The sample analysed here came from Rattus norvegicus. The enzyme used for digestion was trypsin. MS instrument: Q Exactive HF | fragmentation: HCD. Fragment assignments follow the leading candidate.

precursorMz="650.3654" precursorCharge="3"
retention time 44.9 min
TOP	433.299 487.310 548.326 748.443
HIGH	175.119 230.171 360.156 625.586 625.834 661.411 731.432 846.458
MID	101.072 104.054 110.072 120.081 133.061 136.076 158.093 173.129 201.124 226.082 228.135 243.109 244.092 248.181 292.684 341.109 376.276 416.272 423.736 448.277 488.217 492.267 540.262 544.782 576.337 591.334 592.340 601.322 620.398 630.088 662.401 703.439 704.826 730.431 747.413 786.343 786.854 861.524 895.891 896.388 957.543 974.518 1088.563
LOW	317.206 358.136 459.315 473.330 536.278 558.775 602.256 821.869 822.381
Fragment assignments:
y1 +K(+229.16): 376.276
y2 +G: 433.299
y3 +D: 548.326
y4 +I: 661.411
y5 +S: 748.443
y6 +L: 861.524
b1 +(+229.16)-S: 317.206
b2 +V: 416.272
b3 +A: 487.310
b5 +PF: 731.432
b6 +D: 846.458
b7 +Q: 974.518
b8 +N: 1088.563
y5-H2O: 730.431
y9-NH3^2: 601.322
a3: 459.315
a5: 703.439
LS-CO internal: 173.129
LS internal: 201.124
NL internal: 228.135
QN internal: 243.109
DQ internal: 244.092
DQN internal: 358.136
PFD internal: 360.156
PFDQ internal: 488.217
PFDQN internal: 602.256
imm(Q): 101.072
imm(F): 120.081
tag ion: 230.171
Matches:
#1 (+229.16)-SVAPFDQNLSIDGK(+229.16): very high, 99%
Molecular formula: C81[13C]8H143N19[15N]2O27 | Calculated monoisotopic mass: 1948.0671 Da | Error: +3.7 ppm | Explained intensity: 65% | Bond coverage: 12 of 13 | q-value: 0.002 | Neutral mass: 1948.074 Da | Cleavage: one end was not made by the enzyme